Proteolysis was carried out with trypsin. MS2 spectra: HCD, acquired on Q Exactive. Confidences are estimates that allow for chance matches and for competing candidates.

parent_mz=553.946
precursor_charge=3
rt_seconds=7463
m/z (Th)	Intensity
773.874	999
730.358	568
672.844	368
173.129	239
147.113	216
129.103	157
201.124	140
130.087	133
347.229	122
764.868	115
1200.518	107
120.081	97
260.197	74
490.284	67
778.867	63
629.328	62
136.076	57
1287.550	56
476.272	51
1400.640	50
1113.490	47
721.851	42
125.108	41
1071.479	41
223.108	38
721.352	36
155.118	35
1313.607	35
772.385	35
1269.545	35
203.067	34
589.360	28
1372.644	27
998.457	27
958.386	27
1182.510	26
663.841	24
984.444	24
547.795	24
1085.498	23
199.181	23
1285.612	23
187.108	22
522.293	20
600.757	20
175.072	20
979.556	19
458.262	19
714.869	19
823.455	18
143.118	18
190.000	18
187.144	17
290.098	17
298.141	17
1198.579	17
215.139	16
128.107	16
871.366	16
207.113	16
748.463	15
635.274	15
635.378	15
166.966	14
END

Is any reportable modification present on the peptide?
No modification to report.

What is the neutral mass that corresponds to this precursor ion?
1658.816 Da. Working: subtract the proton mass 1.00728 from the m/z, then multiply by 3.

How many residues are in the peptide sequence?
It has 14 residues.

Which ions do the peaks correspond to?
120.081 immonium F; 129.103 y1-H2O; 130.087 y1-NH3; 136.076 immonium Y; 147.113 y1; 173.129 a2; 175.072 internal-SD-CO; 201.124 b2; 203.067 internal-SD; 260.197 y2; 290.098 internal-SDS; 298.141 b3-H2O; 347.229 y3; 458.262 y4-H2O; 476.272 y4; 490.284 y8++; 547.795 y9++; 589.360 y5; 629.328 y10++; 663.841 y11-H2O++; 672.844 y11++; 721.352 y12-H2O++; 721.851 y12-NH3++; 730.358 y12++; 764.868 y13-H2O++; 773.874 y13++; 823.455 y7; 979.556 y8; 1071.479 b9; 1285.612 a11; 1313.607 b11; 1372.644 a12; 1400.640 b12

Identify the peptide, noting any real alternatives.
LSDSYDRSFLESLK (0.99)